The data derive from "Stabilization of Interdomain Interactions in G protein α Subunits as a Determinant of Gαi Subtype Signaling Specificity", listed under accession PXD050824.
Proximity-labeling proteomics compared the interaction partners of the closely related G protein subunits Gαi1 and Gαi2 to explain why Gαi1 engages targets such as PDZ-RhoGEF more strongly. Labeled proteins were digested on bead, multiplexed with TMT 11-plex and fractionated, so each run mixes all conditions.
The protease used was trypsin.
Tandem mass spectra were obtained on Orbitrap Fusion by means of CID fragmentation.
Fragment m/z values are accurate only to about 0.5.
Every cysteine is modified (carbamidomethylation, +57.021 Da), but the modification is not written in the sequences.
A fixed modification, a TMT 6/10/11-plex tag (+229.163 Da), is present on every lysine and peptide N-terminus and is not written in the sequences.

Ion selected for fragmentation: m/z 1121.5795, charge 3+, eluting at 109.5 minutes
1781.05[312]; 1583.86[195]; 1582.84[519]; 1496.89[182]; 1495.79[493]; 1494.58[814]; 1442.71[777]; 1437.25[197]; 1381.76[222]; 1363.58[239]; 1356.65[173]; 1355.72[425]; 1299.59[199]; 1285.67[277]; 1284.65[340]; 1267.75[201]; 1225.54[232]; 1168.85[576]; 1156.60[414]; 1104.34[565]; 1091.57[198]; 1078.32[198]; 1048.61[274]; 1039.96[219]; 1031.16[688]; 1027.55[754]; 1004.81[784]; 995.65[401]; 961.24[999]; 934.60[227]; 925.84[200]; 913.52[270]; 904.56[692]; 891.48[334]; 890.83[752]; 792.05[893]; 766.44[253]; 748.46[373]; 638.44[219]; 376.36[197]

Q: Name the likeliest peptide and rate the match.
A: AKPTCTTYNSPQLSAQENFQFDK [near certain, 99%]

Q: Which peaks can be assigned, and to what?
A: 376.36: y1; 638.44: y3; 748.46: b9 2+ or y4-H2O; 766.44: y4; 792.05: b10 2+; 890.83: y13 2+; 904.56: b12 2+; 913.52: y5; 934.60: y14 2+; 961.24: b13 2+; 995.65: b14-H2O 2+; 1004.81: b14 2+; 1027.55: y6; 1031.16: b15-H2O 2+; 1039.96: b15 2+; 1104.34: b16 2+; 1156.60: y7; 1168.85: b17 2+; 1225.54: b18 2+; 1284.65: y8; 1285.67: y8 iso1; 1299.59: b19 2+; 1355.72: y9; 1356.65: y9 iso1; 1363.58: b20 2+; 1381.76: b8; 1442.71: y10; 1494.58: b22 2+; 1582.84: b10; 1583.86: b10 iso1; 1781.05: y13

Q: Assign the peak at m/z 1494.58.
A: What appears at m/z 1494.58 is b22 2+, namely the first 22 residues (AKPTCTTYNSPQLSAQENFQFD), charge 2+.

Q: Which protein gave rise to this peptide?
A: MTOR-associated protein MEAK7 (MEAK7, Q6P9B6), residues 383 to 405.

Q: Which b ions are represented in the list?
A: b8, b10, b12, b13, b14, b15, b16, b17, b18, b19, b20 and b22.